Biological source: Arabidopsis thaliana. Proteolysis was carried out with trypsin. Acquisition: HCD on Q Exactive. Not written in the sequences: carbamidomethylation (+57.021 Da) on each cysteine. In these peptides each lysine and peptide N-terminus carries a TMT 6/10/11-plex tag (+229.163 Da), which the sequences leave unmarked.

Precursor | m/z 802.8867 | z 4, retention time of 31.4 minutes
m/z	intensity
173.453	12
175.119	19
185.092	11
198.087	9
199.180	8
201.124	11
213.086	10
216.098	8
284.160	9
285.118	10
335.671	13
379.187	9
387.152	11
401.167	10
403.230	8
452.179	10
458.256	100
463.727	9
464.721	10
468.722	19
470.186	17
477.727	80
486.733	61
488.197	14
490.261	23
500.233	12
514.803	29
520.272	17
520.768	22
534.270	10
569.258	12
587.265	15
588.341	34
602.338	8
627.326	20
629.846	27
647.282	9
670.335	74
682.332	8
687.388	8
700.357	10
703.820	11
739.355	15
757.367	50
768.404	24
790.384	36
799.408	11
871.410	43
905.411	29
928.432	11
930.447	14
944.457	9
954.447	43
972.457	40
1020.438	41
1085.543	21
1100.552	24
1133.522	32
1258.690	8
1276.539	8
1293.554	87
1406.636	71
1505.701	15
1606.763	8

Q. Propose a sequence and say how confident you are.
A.
- GGNPDSNTLISDTTTVICLDDYHSLDR: high

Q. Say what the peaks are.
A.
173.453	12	unknown
175.119	19	y1
185.092	11	int. PD-CO
198.087	9	int. NT-H2O
199.180	8	unknown
201.124	11	int. IS
213.086	10	int. PD
216.098	8	int. NT
284.160	9	unknown
285.118	10	unknown
335.671	13	unknown
379.187	9	unknown
387.152	11	unknown
401.167	10	unknown
403.230	8	y3
452.179	10	unknown
458.256	100	b3
463.727	9	unknown
464.721	10	unknown
468.722	19	unknown
470.186	17	unknown
477.727	80	unknown
486.733	61	unknown
488.197	14	unknown
490.261	23	y4
500.233	12	unknown
514.803	29	unknown
520.272	17	unknown
520.768	22	unknown
534.270	10	unknown
569.258	12	unknown
587.265	15	unknown
588.341	34	unknown
602.338	8	unknown
627.326	20	y5
629.846	27	unknown
647.282	9	y10^2
670.335	74	b5
682.332	8	unknown
687.388	8	unknown
700.357	10	unknown
703.820	11	y11^2
739.355	15	b6-H2O
757.367	50	b6
768.404	24	unknown
790.384	36	y6
799.408	11	unknown
871.410	43	b7
905.411	29	y7
928.432	11	unknown
930.447	14	unknown
944.457	9	a8
954.447	43	b8-H2O
972.457	40	b8
1020.438	41	y8
1085.543	21	b9
1100.552	24	unknown
1133.522	32	y9
1258.690	8	unknown
1276.539	8	unknown
1293.554	87	y10
1406.636	71	y11
1505.701	15	y12
1606.763	8	y13

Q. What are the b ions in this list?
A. b3, b5, b6, b7, b8 and b9.

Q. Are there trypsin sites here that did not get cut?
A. It has none.

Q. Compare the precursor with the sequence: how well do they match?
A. Compared with the calculated m/z (802.8871), the error amounts to -0.5 ppm.